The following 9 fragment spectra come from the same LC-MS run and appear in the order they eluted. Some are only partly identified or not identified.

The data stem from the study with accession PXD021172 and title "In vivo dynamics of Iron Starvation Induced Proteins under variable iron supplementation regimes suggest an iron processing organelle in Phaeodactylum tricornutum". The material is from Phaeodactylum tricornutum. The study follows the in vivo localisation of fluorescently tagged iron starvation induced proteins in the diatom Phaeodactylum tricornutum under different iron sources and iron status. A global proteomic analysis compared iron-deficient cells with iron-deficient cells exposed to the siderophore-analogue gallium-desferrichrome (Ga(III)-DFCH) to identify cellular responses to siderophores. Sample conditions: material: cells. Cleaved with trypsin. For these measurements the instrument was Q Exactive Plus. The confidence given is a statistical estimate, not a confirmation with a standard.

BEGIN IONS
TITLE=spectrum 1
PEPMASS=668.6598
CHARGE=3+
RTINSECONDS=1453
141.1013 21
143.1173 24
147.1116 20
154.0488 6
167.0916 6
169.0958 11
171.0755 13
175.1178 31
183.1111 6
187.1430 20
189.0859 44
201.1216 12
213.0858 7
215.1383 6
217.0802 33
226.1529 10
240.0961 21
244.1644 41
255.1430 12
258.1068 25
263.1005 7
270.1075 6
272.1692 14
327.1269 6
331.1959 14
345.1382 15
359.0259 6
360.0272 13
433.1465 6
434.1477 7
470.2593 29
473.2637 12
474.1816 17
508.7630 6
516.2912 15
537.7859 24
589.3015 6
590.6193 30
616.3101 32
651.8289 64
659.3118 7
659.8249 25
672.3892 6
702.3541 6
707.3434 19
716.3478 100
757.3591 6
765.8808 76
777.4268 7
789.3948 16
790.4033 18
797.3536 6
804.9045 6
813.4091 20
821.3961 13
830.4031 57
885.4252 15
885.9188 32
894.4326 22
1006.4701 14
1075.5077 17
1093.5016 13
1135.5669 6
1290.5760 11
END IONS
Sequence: SEQEVEASQNTERPFPR
How sure: probable
Mods: none
Molecular formula: C83H130N26O32
Calculated mass: 2002.9344 Da
Matched intensity: 56%
Bonds covered: 11 of 16
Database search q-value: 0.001
Taxon: Phaeodactylum tricornutum
Measured neutral mass: 2002.958 Da
Residues the ladder does not order: S1-E2, S8-Q9, N10-E12, P14-F15
Peaks accounted for:
y1 175.1178
a2 189.0859
b2 217.0802
int. EQ-H2O 240.0961
y2-NH3 255.1430
int. EQ 258.1068
y2 272.1692
b3-H2O 327.1269
b3 345.1382
b4 474.1816
y8++ 508.7630
y4 516.2912
y10++ 616.3101
y11++ 651.8289
y5 672.3892
y12-H2O++ 707.3434
y12++ 716.3478
y13++ 765.8808
y14-H2O++ 821.3961
y14++ 830.4031
y15-H2O++ 885.4252
y15-NH3++ 885.9188
y15++ 894.4326

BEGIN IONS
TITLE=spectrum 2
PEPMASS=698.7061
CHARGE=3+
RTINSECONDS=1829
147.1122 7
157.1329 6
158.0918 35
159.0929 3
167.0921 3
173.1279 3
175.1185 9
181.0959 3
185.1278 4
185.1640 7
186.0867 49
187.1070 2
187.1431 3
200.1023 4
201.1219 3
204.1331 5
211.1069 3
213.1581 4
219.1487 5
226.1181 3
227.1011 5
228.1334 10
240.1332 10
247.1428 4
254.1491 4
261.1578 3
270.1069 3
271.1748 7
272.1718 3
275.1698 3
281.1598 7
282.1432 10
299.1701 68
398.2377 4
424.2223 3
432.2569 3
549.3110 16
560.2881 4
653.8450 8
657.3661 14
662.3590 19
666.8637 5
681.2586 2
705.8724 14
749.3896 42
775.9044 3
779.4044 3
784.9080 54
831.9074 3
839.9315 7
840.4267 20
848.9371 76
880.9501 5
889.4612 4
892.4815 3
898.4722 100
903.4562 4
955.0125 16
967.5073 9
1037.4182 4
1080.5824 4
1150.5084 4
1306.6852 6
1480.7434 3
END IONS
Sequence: unknown
Measured neutral mass: 2093.096 Da

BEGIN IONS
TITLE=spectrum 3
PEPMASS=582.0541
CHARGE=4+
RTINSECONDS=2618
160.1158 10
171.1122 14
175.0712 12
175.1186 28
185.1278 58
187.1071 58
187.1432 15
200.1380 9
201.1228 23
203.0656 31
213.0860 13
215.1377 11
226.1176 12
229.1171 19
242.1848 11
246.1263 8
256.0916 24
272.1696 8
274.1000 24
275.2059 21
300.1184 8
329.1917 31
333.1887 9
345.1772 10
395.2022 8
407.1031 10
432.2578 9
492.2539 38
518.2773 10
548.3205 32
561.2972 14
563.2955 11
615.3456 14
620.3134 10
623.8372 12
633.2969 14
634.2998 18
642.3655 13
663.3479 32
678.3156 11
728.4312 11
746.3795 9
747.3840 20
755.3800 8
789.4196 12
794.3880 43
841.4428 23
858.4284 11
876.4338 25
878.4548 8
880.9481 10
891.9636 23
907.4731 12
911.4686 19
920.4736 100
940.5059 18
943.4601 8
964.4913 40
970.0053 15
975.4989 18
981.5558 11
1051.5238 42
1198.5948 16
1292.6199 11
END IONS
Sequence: LASDVGTGK[+42.0470]QQFSGLMDC[+57.0215]LKK
How sure: probable
Mods: trimethylation on K9 and carbamidomethylation on C18
Molecular formula: C100H169N27O32S2
Calculated mass: 2324.1868 Da
Matched intensity: 50%
Bonds covered: 13 of 20
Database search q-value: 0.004
Taxon: Phaeodactylum tricornutum
Measured neutral mass: 2324.187 Da
Residues the ladder does not order: L1-A2, S3-D4, G8-Q11, C18-L19
Peaks accounted for:
int. GL 171.1122
int. SD-CO 175.0712
b2 185.1278
int. SD 203.0656
int. LK 242.1848
int. ASD-H2O 256.0916
int. ASD 274.1000
y2 275.2059
int. MDC[+57.0215] 407.1031
y4 548.3205
y14+++ 561.2972
y5 663.3479
y6 794.3880
y14++ 841.4428
y15++ 891.9636
y7 907.4731
y16-H2O++ 911.4686
y16++ 920.4736
y8 964.4913
y17++ 970.0053
y9 1051.5238
y10 1198.5948

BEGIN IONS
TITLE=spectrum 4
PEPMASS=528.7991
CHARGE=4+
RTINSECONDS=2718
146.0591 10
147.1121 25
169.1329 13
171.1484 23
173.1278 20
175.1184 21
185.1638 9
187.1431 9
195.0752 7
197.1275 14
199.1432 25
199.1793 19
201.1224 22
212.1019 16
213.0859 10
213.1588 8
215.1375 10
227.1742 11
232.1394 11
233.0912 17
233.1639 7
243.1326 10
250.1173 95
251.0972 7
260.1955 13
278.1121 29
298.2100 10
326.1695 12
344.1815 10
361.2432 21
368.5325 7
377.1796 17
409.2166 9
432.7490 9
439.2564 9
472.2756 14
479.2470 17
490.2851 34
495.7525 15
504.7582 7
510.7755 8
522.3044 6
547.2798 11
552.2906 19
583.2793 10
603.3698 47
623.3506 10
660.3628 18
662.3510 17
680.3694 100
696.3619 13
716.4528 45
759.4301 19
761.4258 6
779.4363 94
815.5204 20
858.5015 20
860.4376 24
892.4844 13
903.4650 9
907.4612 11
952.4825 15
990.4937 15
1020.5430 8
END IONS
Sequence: unassigned
Measured neutral mass: 2111.167 Da

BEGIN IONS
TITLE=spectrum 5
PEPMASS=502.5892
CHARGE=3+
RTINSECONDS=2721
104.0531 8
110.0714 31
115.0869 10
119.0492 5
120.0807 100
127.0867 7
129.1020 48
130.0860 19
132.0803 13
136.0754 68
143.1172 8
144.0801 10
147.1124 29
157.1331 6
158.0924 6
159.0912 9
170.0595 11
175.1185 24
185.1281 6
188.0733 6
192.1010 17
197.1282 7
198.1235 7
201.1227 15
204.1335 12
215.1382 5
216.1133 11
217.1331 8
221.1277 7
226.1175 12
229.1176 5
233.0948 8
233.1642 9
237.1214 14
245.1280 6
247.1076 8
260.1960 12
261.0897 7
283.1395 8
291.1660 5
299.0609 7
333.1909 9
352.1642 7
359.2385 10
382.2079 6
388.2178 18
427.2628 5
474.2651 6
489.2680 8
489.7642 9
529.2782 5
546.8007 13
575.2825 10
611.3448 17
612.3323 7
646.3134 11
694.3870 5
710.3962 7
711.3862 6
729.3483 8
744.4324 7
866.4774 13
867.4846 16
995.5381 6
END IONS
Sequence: KPFSDATM[+15.9949]GFFIK at M+1
How sure: confident
Mods: oxidation on M8
Molecular formula: C71H105N15O19S
Calculated mass: 1503.7432 Da
Matched intensity: 38%
Bonds covered: 6 of 12
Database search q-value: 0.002
Taxon: Phaeodactylum tricornutum
Measured neutral mass: 1504.746 Da (M+1 peak)
Residues the ladder does not order: K1-D5, T7-M8, G9-F10
Peaks accounted for:
imm. M 104.0531
imm. F 120.0807
y1-H2O 129.1020
y1-NH3 130.0860
y1 147.1124
y3++ 204.1335
y2 260.1960
int. GFF 352.1642
b5 575.2825
y5 611.3448
b6 646.3134
y6-CH4SO 694.3870
b7-H2O 729.3483
y8-CH4SO 866.4774
y8-CH4SO isotope 867.4846

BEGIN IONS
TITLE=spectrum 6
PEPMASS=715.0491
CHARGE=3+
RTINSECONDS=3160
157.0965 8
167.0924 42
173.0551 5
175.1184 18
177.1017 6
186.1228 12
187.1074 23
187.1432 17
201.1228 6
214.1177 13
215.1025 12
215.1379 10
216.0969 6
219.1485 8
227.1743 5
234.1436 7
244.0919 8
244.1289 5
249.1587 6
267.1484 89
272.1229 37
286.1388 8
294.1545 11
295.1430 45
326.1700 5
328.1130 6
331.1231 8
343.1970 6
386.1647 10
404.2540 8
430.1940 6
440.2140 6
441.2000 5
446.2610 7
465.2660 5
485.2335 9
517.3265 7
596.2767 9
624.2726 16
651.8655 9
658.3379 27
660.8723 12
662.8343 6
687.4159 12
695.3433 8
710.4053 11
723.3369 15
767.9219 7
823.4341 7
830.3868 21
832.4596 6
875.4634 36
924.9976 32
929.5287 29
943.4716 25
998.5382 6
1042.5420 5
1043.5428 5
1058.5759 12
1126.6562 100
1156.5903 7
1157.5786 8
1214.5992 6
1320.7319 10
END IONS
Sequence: FFVSQDVH[+57.0215]PQTIGLIQTR
How sure: probable
Mods: carbamidomethylation on H8
Molecular formula: C97H151N27O28
Calculated mass: 2142.1222 Da
Matched intensity: 54%
Bonds covered: 9 of 17
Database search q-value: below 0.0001
Taxon: Phaeodactylum tricornutum
Measured neutral mass: 2142.125 Da
Residues the ladder does not order: S4-Q5, P9-I12, G13-T17
Peaks accounted for:
y1 175.1184
int. VS 187.1074
int. TI-CO 187.1432
int. DV 215.1025
int. TI 215.1379
int. SQ 216.0969
int. LI 227.1743
int. QD 244.0919
a2 267.1484
int. VH[+57.0215] 294.1545
b2 295.1430
int. SQD 331.1231
int. QTI 343.1970
int. VSQD 430.1940
y11-H2O++ 651.8655
y11++ 660.8723
y6 687.4159
y12++ 710.4053
y13++ 767.9219
y14-NH3++ 823.4341
y15++ 875.4634
y16++ 924.9976
y17++ 998.5382
y10 1126.6562
y11 1320.7319

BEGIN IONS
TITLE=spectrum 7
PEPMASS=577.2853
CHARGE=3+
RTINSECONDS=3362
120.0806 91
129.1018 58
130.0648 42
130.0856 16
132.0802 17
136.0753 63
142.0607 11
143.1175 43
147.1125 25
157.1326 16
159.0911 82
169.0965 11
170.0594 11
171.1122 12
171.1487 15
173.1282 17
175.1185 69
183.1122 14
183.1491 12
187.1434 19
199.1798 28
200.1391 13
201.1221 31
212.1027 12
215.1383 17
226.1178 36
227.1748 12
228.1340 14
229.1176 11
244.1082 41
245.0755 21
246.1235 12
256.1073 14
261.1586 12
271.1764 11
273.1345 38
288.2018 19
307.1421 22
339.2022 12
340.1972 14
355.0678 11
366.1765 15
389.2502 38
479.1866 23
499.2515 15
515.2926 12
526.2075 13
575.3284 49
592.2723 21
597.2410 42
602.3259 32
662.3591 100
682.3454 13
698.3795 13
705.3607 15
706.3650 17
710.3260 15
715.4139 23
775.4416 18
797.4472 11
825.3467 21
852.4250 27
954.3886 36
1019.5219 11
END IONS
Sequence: LDHC[+57.0215]AIDELSWTIR at M+1
How sure: confident
Mods: carbamidomethylation on C4
Molecular formula: C75H117N21O24S
Calculated mass: 1727.8301 Da
Matched intensity: 38%
Bonds covered: 12 of 13
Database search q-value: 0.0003
Taxon: Phaeodactylum tricornutum
Measured neutral mass: 1728.834 Da (M+1 peak)
Residues the ladder does not order: L1-D2
Peaks accounted for:
imm. W 159.0911
y1 175.1185
a2 201.1221
b2 229.1176
y2-NH3 271.1764
y2 288.2018
b3 366.1765
y3 389.2502
b4 526.2075
y4 575.3284
b5 597.2410
y10++ 602.3259
y5 662.3591
b6 710.3260
y6 775.4416
b7 825.3467
b8 954.3886
y8 1019.5219

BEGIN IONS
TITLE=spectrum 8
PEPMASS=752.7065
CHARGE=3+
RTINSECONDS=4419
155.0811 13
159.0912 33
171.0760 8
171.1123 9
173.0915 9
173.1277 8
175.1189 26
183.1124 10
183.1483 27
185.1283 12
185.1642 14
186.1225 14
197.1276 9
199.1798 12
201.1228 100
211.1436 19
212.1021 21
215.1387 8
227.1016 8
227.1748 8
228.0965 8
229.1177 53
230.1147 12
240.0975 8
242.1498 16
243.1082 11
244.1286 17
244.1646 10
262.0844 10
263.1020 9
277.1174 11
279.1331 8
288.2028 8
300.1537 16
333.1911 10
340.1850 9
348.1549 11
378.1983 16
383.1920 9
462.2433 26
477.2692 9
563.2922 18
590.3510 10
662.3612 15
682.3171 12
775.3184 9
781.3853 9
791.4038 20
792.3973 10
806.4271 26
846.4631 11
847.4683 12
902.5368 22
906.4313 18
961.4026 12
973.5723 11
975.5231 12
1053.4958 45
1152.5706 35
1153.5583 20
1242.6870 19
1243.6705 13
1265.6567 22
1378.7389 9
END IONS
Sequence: QEWPHNWPNFITDLVGSSK at M+1
How sure: possible
Measured neutral mass: 2255.098 Da (M+1 peak)
Peaks accounted for:
imm. W 159.0912
a2 230.1147
b2-H2O 240.0975
y4 378.1983
y5 477.2692
y6 590.3510
b6-NH3 775.3184
y8 806.4271
b7-NH3 961.4026

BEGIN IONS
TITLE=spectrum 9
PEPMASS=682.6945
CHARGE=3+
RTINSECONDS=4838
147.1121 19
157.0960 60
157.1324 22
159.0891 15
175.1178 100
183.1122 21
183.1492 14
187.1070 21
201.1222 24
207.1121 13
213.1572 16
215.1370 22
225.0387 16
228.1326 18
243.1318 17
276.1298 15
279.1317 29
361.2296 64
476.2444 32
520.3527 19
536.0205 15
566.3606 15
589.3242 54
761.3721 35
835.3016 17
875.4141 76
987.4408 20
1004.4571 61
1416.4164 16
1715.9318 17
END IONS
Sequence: GVAGFLALGAALENGDIDSVR at M+1
How sure: probable
Mods: none
Molecular formula: C89H145N25O30
Calculated mass: 2044.0589 Da
Matched intensity: 58%
Bonds covered: 8 of 20
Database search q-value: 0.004
Taxon: Phaeodactylum tricornutum
Measured neutral mass: 2045.062 Da (M+1 peak)
Residues the ladder does not order: G1-V2, G4-L12, G15-D16, D18-V20
Peaks accounted for:
b2 157.0960
y1 175.1178
int. SV 187.1070
int. LE-CO 215.1370
b3 228.1326
int. LE 243.1318
int. AGF 276.1298
y4 476.2444
y5 589.3242
y7 761.3721
y8 875.4141
y9 1004.4571